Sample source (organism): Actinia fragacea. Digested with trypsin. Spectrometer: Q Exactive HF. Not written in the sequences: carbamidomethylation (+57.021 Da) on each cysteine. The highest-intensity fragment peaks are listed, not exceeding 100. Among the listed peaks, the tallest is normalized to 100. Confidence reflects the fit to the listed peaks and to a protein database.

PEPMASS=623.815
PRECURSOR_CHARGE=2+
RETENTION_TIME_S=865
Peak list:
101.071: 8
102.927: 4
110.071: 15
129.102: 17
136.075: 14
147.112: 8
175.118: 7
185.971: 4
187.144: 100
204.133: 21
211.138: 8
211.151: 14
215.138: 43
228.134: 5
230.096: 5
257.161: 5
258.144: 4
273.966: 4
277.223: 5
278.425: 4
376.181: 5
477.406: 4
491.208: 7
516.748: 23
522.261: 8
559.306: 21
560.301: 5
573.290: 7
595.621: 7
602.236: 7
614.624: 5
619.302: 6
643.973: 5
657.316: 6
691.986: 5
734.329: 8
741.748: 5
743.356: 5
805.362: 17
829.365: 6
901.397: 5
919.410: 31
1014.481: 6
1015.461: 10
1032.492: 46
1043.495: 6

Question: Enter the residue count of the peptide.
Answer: 12 residues long.

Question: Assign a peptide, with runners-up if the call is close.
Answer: TILNADKDGDGK
Probability: 99%

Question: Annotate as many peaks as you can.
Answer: 147.11: y1+ | 204.13: y2+ | 376.18: y4+ | 491.21: y5+ | 619.30: y6+ | 734.33: y7+ | 805.36: y8+ | 919.41: y9+ | 1032.49: y10+ | 516.75: y10++ | 573.29: y11++ | 215.14: b2+ | 1043.50: b10+ | 129.10: y1-H2O+ | 901.40: y9-H2O+ | 1014.48: y10-H2O+ | 1015.46: y10-NH3+ | 187.14: a2+ | 228.13: internal LN

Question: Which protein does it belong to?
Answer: Calcineurin subunit B type 1 (LOC116295216, A0A6P8HR40, Actinia tenebrosa), residues 136 to 147.

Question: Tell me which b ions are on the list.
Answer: b2 and b10.

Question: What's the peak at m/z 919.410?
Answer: m/z 919.410 is identified as y9+, representing the last 9 residues (NADKDGDGK), charge 1+.

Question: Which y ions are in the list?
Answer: y1, y2, y4, y5, y6, y7, y8, y9, y10 and y11.